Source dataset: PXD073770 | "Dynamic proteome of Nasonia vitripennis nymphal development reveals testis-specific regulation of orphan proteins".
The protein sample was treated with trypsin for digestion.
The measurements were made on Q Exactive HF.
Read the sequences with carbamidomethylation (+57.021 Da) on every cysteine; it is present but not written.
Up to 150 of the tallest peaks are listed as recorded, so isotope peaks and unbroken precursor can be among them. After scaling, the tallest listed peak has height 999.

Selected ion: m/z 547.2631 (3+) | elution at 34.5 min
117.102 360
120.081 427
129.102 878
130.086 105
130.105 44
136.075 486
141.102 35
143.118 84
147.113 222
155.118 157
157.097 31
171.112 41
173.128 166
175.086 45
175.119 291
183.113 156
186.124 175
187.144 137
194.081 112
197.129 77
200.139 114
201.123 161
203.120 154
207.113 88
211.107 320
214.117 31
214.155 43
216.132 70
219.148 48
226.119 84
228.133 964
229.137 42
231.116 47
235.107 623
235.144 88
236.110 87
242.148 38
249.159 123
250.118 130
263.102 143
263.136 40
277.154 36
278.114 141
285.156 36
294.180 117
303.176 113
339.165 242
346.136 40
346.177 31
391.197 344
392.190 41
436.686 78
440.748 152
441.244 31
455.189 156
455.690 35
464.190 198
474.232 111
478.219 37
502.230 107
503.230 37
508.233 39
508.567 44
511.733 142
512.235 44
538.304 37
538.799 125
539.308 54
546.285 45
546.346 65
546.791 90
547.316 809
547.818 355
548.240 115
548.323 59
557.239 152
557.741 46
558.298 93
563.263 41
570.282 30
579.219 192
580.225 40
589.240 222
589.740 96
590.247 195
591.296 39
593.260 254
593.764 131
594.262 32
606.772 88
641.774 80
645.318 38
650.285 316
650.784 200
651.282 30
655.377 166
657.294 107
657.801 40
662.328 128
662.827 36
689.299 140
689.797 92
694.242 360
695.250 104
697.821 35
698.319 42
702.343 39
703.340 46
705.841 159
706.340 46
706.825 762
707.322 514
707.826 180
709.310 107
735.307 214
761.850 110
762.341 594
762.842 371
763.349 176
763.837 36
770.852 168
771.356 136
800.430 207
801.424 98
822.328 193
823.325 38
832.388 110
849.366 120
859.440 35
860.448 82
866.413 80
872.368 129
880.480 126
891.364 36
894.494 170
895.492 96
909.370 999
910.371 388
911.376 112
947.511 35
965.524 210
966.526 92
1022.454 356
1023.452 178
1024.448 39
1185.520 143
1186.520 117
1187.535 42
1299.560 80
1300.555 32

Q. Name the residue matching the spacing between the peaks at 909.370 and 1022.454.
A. gap=113.084; residue=leucine or isoleucine (L/I); residue mass=113.084

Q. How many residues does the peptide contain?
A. 13 residues.

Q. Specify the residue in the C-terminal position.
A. It is arginine (R).

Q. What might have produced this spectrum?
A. VQLNYISKDDCER
Posterior probability: 99%

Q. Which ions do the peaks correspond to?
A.
136.075 → imm Y
173.128 → internal IS-CO
175.119 → y1
183.113 → internal IS-H2O
200.139 → a2
201.123 → internal IS
211.107 → b2-NH3
214.155 → internal QL-CO
216.132 → internal SK
228.133 → b2
229.137 → b2 13C
242.148 → internal QL
249.159 → internal YI-CO
250.118 → internal NY-CO
277.154 → internal YI
278.114 → internal NY
391.197 → internal LNY
455.189 → y7++
455.690 → y7++ 13C
464.190 → y3
511.733 → y8++
512.235 → y8++ 13C
579.219 → y4
580.225 → y4 13C
593.260 → y9++
593.764 → y9++ 13C
594.262 → y9++ 13C2
641.774 → y10-NH3++
650.285 → y10++
650.784 → y10++ 13C
651.282 → y10++ 13C2
694.242 → y5
695.250 → y5 13C
697.821 → y11-H2O++
698.319 → y11-NH3++
706.825 → y11++
707.322 → y11++ 13C
707.826 → y11++ 13C2
761.850 → y12-H2O++
762.341 → y12-NH3++
762.842 → y12-NH3++ 13C
763.349 → y12-NH3++ 13C2
770.852 → y12++
771.356 → y12++ 13C
800.430 → b7-H2O
822.328 → y6
823.325 → y6 13C
891.364 → y7-H2O
909.370 → y7
910.371 → y7 13C
911.376 → y7 13C2
1022.454 → y8
1023.452 → y8 13C
1024.448 → y8 13C2
1185.520 → y9
1186.520 → y9 13C
1299.560 → y10
1300.555 → y10 13C

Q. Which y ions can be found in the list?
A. y1, y3, y4, y5, y6, y7, y8, y9, y10, y11 and y12.

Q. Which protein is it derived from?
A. chymotrypsin (A0A7M7HA42), residues 226 to 238; it is shared, with other genes numbering 1.

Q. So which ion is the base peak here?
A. The m/z 909.370 peak is y7, meaning the last 7 residues (SKDDCER), charge 1+.